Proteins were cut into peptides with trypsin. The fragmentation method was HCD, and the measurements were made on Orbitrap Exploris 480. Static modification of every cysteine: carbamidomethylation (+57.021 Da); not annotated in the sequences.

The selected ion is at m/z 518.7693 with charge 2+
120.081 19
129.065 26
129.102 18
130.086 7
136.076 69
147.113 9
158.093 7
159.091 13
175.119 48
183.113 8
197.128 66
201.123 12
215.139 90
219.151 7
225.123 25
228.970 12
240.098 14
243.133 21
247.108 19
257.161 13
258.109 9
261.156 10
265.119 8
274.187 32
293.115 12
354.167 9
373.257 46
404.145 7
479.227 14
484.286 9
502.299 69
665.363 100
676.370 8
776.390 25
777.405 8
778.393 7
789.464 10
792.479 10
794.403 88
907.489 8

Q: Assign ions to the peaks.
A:
- y1, 175.119
- y2, 274.187
- y3, 373.257
- y4, 502.299
- y5, 665.363
- y6, 794.403
- y7, 907.489
- b2, 243.133
- y1-NH3, 158.093
- y2-NH3, 257.161
- y4-H2O, 484.286
- y6-H2O, 776.390
- b2-H2O, 225.123
- b3-H2O, 354.167
- a2, 215.139
- int(EY-CO), 265.119
- int(EY), 293.115
- imm(Y), 136.076

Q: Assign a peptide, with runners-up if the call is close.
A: ELEYEVVR
Confidence in the match: very strong

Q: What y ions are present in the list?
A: y1, y2, y3, y4, y5, y6 and y7.

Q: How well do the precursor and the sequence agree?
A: The calculated m/z is 518.7691, so the error is +0.4 ppm.

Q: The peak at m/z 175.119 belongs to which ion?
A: You are looking at y1 at m/z 175.119, which corresponds to the last residue (R), charge 1+.

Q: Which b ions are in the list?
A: b2.